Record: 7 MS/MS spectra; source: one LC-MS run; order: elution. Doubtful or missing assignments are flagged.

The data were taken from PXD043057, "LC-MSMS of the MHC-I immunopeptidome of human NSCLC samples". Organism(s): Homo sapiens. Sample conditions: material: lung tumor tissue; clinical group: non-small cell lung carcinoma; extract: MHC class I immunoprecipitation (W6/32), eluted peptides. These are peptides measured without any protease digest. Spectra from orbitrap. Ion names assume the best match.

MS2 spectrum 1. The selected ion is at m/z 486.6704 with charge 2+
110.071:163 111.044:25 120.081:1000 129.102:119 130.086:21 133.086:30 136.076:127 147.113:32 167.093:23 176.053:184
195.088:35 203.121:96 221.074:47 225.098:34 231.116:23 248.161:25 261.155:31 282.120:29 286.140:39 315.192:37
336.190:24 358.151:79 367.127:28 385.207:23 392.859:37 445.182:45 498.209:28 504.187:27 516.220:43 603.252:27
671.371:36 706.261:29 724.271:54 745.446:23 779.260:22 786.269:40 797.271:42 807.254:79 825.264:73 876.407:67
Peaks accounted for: no assignments
Matches: unidentified

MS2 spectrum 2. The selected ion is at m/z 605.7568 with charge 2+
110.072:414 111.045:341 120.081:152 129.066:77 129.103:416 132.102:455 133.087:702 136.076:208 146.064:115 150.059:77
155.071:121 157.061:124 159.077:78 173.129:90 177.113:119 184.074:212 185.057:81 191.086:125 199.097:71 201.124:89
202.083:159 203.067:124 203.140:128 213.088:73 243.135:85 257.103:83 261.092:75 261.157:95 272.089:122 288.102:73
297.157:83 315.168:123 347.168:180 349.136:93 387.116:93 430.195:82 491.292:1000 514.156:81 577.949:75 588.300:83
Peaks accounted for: y1 132.102; b2-H2O 184.074; b2-NH3 185.057; b2 202.083; y2 203.140; b3-H2O 297.157; b3 315.168; b4 430.195
Matches: {"NSLDSSDSDSAL": "90%"}
Formula: C46H75N13O25 | Intensity explained: 19% | Backbone bonds with an ion: 5 of 11

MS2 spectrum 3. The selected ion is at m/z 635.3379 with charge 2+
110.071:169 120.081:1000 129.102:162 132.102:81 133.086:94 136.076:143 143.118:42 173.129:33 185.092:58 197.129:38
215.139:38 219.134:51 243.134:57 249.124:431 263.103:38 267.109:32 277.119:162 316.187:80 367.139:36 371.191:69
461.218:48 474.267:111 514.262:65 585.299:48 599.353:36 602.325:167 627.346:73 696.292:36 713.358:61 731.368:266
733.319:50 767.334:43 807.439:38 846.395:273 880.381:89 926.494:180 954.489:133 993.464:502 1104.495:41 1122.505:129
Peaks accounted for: y1 132.102; y2 219.134; y3 316.187; b4 514.262; a5 599.353; b5 627.346; b7-H2O 807.439; a8 926.494; b8 954.489
Matches: {"REVELPTEPSL": "90%"}
Formula: C55H92N14O20 | Intensity explained: 14% | Backbone bonds with an ion: 5 of 10
Probably mixed in: FEFDEQGREL (2+, m/z 635.29): b2 277.119; y4 474.267; y5 602.325; y6 731.368; y7 846.395; y8 993.464; y9 1122.505

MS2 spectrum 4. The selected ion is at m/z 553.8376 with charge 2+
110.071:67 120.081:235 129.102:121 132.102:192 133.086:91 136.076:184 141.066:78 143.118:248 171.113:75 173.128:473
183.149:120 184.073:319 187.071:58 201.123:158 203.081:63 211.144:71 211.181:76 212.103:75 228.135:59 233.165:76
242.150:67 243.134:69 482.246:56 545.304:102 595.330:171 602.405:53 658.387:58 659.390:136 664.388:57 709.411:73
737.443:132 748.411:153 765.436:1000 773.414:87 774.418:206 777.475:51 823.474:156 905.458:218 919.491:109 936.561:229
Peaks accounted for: y1 132.102; a2 143.118; b2 171.113; internal NRPN 482.246; a7 737.443; b7-NH3 748.411; b7 765.436; y7 823.474; y8 936.561
Matches: {"GLLNRPNPLL": "90%"}
Formula: C50H87N15O13 | Intensity explained: 37% | Backbone bonds with an ion: 4 of 9

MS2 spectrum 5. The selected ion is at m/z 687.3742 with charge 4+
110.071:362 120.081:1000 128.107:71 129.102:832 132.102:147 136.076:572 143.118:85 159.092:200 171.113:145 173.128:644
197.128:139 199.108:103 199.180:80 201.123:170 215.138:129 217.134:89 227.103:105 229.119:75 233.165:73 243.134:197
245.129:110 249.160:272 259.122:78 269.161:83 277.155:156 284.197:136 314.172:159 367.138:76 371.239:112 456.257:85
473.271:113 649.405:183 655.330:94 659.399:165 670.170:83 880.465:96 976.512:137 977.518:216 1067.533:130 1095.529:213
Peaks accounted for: no assignments
Matches: no confident match

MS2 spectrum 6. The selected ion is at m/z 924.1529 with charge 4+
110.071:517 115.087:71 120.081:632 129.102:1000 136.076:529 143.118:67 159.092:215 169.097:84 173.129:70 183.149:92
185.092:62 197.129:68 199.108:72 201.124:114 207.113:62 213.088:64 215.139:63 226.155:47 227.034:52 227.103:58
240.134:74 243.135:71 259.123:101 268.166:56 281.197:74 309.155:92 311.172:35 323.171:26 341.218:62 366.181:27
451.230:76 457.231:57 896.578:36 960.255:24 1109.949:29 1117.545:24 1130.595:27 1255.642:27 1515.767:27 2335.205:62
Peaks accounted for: no assignments
Matches: unassigned

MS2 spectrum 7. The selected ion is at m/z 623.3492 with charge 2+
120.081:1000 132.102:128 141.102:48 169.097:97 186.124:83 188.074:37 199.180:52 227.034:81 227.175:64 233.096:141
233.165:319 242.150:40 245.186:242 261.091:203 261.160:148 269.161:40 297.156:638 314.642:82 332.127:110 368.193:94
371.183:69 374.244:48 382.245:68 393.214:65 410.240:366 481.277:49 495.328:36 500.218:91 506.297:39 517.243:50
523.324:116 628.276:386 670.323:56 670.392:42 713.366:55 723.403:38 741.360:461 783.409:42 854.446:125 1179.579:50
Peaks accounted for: F immonium 120.081; y1 132.102; internal AP-CO 141.102; internal AP 169.097; y2-H2O 227.175; a2 233.096; internal LF-CO 233.165; internal QL 242.150; y2 245.186; b2 261.091; internal LF 261.160; internal PAQ 297.156; b3 332.127; internal APAQ 368.193; y3-H2O 374.244; internal PAQL 410.240; b5 500.218; internal PAQLL 523.324; b6 628.276; internal PAQLLF 670.392; a7 713.366; b7 741.360; b8 854.446
Matches: {"MEAPAQLLFLL": "99%"}
Formula: C59H96N12O15S | Intensity explained: 84% | Backbone bonds with an ion: 8 of 10